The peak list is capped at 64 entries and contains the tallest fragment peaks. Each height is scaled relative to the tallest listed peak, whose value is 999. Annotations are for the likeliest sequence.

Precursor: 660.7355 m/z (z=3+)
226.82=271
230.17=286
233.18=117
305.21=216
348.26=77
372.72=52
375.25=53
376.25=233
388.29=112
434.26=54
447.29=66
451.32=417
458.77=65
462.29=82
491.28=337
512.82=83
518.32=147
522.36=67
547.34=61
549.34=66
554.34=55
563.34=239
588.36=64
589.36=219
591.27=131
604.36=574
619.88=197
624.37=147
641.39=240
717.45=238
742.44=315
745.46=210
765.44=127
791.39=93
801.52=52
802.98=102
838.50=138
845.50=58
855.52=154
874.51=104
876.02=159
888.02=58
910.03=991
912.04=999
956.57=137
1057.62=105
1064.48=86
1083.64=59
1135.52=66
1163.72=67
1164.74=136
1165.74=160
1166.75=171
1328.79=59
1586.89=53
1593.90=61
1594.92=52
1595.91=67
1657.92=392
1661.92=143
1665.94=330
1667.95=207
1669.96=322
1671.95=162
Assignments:
451.32: y1 +K[TMTpro]
641.39: y2 +W[Trp->Kynurenin]
742.44: y3 +T
855.52: y4 +L
956.57: y5 +T
1057.62: y6 +T
745.46: y7++ +K[TMTpro]
802.98: y8++ +D
376.25: b1 +[TMTpro]-A
491.28: b2 +D
462.29: b3++ +K[TMTpro]
512.82: b4++ +T
563.34: b5++ +T
619.88: b6++ +L
765.44: b8++ +TW[Trp->Kynurenin]
624.37: y2-NH3
838.50: y4-NH3
554.34: b5-H2O++
348.26: a1
305.21: cleaved tag
Top hit: [TMTpro]-ADK[TMTpro]TTLTW[Trp->Kynurenin]K[TMTpro]
Reliability: probable, 90%
Mods: a TMTpro tag on the N-terminus, a TMTpro tag on K3, oxidation to kynurenine on W8 and a TMTpro tag on K9
Calculated monoisotopic mass: 1979.1873 Da
Precursor mass error: -1.3 ppm
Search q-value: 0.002
Protein's organism: Bdellovibrio bacteriovorus
Neutral mass: 1979.185 Da
Residues whose order the peaks leave open: none

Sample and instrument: The digest was prepared with trypsin. The spectra were recorded on Orbitrap Fusion Lumos.